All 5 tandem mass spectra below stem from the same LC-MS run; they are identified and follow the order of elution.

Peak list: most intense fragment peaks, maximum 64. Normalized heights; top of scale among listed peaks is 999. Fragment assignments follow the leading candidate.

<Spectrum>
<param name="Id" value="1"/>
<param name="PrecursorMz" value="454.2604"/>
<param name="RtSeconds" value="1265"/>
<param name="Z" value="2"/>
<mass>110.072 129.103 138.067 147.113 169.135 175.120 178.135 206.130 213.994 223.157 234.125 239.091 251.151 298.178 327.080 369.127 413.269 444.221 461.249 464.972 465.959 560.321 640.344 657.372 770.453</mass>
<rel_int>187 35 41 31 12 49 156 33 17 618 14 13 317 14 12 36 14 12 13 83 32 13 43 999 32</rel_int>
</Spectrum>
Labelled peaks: 110.07 -> Imm-H | 175.12 -> y1 | 223.16 -> a2 | 251.15 -> b2 | 298.18 -> int(PVT) | 444.22 -> y4-NH3 | 461.25 -> y4 | 560.32 -> y5 | 640.34 -> y6-NH3 | 657.37 -> y6 | 770.45 -> y7
ID: HIPVTNAR
Reliability: confident, 99%

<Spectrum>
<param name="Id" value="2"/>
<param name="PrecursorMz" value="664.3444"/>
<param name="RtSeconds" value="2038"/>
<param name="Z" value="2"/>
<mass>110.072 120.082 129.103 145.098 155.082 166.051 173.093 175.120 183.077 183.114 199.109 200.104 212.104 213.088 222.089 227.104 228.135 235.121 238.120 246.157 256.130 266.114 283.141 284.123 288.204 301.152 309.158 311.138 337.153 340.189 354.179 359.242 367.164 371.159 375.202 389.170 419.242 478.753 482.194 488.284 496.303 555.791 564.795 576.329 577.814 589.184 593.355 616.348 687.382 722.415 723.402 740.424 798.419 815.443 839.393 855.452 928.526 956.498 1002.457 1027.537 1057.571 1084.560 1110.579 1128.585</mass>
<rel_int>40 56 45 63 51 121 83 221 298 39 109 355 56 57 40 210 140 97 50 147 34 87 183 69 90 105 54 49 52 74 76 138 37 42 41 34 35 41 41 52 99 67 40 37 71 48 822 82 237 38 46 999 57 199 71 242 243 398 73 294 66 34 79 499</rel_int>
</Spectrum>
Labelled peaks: 110.07 -> Imm-H | 120.08 -> Imm-F | 145.10 -> int(TA-CO) | 155.08 -> int(TA-H2O) | 173.09 -> int(TA) | 175.12 -> y1 | 183.08 -> b2-NH3 | 200.10 -> b2 | 235.12 -> int(PH) | 283.14 -> b3-H2O | 284.12 -> b3-NH3 | 288.20 -> y2 | 301.15 -> b3 | 354.18 -> b4-H2O | 359.24 -> y3 | 389.17 -> int(TATD) | 419.24 -> int(PHAI) | 478.75 -> y8^2+ | 496.30 -> y4 | 555.79 -> y10-H2O^2+ | 564.80 -> y10^2+ | 576.33 -> y5-NH3 | 593.36 -> y5 | 723.40 -> y6-NH3 | 740.42 -> y6 | 855.45 -> y7 | 956.50 -> y8 | 1027.54 -> y9 | 1110.58 -> y10-H2O | 1128.59 -> y10
ID: AQTATDFPHAIR
Reliability: confident, 99%

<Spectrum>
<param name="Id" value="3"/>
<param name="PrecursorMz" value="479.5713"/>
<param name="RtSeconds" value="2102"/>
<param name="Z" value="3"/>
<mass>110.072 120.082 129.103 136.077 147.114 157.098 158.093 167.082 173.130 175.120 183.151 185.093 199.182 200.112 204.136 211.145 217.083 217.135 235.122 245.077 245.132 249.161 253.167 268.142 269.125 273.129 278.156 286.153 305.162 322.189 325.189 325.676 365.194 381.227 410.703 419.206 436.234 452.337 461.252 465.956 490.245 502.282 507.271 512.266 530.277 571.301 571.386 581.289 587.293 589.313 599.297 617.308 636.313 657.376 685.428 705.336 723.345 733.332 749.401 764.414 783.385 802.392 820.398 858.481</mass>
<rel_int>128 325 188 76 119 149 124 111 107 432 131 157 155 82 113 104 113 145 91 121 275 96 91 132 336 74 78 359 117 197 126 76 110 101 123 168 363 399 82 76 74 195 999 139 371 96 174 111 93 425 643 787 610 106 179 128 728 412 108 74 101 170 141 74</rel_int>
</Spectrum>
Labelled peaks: 120.08 -> Imm-F | 157.10 -> int(SP-CO) | 158.09 -> y1-NH3 | 167.08 -> int(SP-H2O) | 175.12 -> y1 | 185.09 -> int(SP) | 217.08 -> int(SE) | 217.14 -> int(PF-CO) | 245.13 -> int(PF) | 268.14 -> b2-H2O | 269.13 -> b2-NH3 | 286.15 -> b2 | 305.16 -> y2-NH3 | 322.19 -> y2 | 365.19 -> b3-H2O | 410.70 -> y7^2+ | 419.21 -> y3-NH3 | 436.23 -> y3 | 490.25 -> y4-NH3 | 502.28 -> a4 | 507.27 -> y4 | 512.27 -> b4-H2O | 530.28 -> b4 | 589.31 -> a5 | 599.30 -> b5-H2O | 617.31 -> b5 | 636.31 -> y5 | 705.34 -> y6-H2O | 723.35 -> y6 | 783.39 -> b7-H2O | 802.39 -> y7-H2O | 820.40 -> y7
ID: ERPFSPSEANFR
Reliability: confident, 99%

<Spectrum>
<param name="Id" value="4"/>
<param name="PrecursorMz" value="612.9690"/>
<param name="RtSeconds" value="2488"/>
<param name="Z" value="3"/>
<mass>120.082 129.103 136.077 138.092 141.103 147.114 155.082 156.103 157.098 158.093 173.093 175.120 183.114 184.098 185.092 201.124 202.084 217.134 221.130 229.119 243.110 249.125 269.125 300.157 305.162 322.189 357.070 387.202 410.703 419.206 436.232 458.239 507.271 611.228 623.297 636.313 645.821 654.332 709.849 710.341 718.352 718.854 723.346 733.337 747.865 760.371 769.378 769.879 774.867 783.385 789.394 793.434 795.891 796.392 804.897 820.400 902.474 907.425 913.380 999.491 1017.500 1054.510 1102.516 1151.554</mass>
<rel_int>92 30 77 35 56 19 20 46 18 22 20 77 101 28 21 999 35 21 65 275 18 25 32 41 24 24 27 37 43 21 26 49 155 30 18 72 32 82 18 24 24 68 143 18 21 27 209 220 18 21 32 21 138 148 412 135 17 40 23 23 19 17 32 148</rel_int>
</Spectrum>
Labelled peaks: 120.08 -> Imm-F | 155.08 -> int(AT-H2O) | 157.10 -> int(SP-CO) | 158.09 -> y1-NH3 | 173.09 -> int(AT) | 175.12 -> y1 | 185.09 -> int(SP) | 201.12 -> a2 | 229.12 -> b2 | 300.16 -> b3 | 305.16 -> y2-NH3 | 322.19 -> y2 | 387.20 -> int(TER) | 410.70 -> y7^2+ | 419.21 -> y3-NH3 | 436.23 -> y3 | 458.24 -> int(ATER) | 507.27 -> y4 | 636.31 -> y5 | 645.82 -> y11-NH3^2+ | 654.33 -> y11^2+ | 709.85 -> y12-H2O^2+ | 710.34 -> y12-NH3^2+ | 718.85 -> y12^2+ | 723.35 -> y6 | 760.37 -> y13-H2O^2+ | 769.38 -> y13^2+ | 769.88 -> y13^2+ isotope | 795.89 -> y14-H2O^2+ | 796.39 -> y14-H2O^2+ isotope | 804.90 -> y14^2+ | 820.40 -> y7 | 907.43 -> y8 | 999.49 -> b9-H2O | 1017.50 -> b9 | 1054.51 -> y9 | 1151.55 -> y10
ID: DLATERPFSPSEANFR
Reliability: confident, 99%

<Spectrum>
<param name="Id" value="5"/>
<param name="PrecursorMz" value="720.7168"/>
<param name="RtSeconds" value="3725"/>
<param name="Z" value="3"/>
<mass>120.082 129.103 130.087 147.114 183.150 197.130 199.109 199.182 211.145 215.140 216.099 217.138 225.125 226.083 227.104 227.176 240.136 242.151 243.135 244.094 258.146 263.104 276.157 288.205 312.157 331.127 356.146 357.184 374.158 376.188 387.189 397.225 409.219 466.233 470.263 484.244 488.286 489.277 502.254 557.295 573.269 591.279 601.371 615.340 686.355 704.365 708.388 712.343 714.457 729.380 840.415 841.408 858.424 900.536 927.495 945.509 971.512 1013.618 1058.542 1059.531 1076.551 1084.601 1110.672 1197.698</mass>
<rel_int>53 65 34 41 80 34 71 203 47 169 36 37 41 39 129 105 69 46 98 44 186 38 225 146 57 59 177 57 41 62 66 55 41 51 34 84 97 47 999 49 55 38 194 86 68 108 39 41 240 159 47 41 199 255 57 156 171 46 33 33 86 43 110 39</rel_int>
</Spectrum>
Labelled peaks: 120.08 -> Imm-F | 129.10 -> y1-H2O | 130.09 -> y1-NH3 | 147.11 -> y1 | 183.15 -> int(IP-CO) | 199.11 -> int(PE-CO) | 199.18 -> a2 | 211.15 -> int(IP) | 215.14 -> int(LE-CO) | 216.10 -> int(SQ) | 225.13 -> int(LE-H2O) | 227.10 -> int(PE) | 227.18 -> b2 | 242.15 -> int(LQ) | 243.14 -> int(LE) | 244.09 -> int(QD) | 258.15 -> y2-H2O | 263.10 -> int(DF) | 276.16 -> y2 | 331.13 -> int(SQD) | 356.15 -> int(PEE) | 376.19 -> int(DFL) | 387.19 -> y3-H2O | 470.26 -> int(LLEN) | 484.24 -> y4-H2O | 502.25 -> y4 | 557.30 -> b5 | 615.34 -> y5 | 686.36 -> b6-H2O | 704.37 -> b6 | 729.38 -> y6 | 840.42 -> y7-H2O | 858.42 -> y7 | 927.50 -> b8-H2O | 945.51 -> b8 | 971.51 -> y8 | 1058.54 -> b9-H2O | 1059.53 -> b9-NH3 | 1076.55 -> b9 | 1084.60 -> y9
ID: ILSQDFLQMLLENIPEEK
Reliability: confident, 99%

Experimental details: Sample origin: Homo sapiens. Fragmented using HCD.